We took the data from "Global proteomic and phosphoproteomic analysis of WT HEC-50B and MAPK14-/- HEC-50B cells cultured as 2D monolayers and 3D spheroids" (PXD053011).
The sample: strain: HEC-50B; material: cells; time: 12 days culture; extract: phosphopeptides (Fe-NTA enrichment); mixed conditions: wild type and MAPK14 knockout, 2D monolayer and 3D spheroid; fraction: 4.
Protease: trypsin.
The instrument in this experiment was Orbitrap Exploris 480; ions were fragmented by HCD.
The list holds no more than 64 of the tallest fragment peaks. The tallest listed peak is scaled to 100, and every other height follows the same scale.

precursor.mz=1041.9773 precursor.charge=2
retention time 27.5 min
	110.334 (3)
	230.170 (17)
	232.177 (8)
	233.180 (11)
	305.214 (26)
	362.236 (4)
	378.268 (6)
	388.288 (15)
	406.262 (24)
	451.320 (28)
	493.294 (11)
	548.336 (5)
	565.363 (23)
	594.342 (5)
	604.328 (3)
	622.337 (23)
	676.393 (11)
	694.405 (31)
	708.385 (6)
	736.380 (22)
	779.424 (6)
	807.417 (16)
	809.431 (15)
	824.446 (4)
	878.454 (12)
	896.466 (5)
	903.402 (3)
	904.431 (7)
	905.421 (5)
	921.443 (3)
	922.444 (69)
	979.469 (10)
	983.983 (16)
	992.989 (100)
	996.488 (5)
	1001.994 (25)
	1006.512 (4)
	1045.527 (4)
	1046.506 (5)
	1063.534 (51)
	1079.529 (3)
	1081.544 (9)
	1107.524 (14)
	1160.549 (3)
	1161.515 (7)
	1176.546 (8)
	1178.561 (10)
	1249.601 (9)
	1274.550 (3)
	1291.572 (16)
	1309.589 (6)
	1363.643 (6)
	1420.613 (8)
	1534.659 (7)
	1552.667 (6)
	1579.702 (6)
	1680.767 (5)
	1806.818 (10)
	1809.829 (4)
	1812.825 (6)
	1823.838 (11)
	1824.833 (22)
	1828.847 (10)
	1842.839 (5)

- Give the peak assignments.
  451.320: y(1) | 565.363: y(2) | 694.405: y(3) | 809.431: y(4) | 1161.515: y(7) | 406.262: b(1) | 493.294: b(2) | 622.337: b(3) | 736.380: b(4) | 807.417: b(5) | 922.444: b(6) | 979.469: b(7) | 1107.524: b(8) | 548.336: y(2)-NH3 | 676.393: y(3)-H2O | 878.454: y(5)-H3PO4 | 1006.512: y(6)-H3PO4 | 1063.534: y(7)-H3PO4 | 1178.561: y(8)-H3PO4 | 1249.601: y(9)-H3PO4 | 1363.643: y(10)-H3PO4 | 1579.702: y(12)-H3PO4 | 604.328: b(3)-H2O | 904.431: b(6)-H2O | 905.421: b(6)-NH3 | 1176.546: b(9)-H3PO4 | 1291.572: b(10)-H3PO4 | 1420.613: b(11)-H3PO4 | 1534.659: b(12)-H3PO4 | 378.268: a(1) | 594.342: a(3) | 708.385: a(4) | 779.424: a(5) | 1079.529: a(8) | 992.989: precursor-H3PO4^2+ | 305.214: intact tag

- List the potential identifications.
  (+304.21)-TSENADGQS(+79.97)DENK(+304.21) (0.99)

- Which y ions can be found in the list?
  y1, y2, y3, y4 and y7.

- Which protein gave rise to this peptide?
  Matrin-3 (MATR3, P43243), residues 758 to 770.

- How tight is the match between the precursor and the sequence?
  The calculated m/z comes out at 1041.9773, for an error of 0.0 ppm.

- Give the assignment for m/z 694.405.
  m/z 694.405 is identified as y(3), representing the last 3 residues (ENK), charge 1+.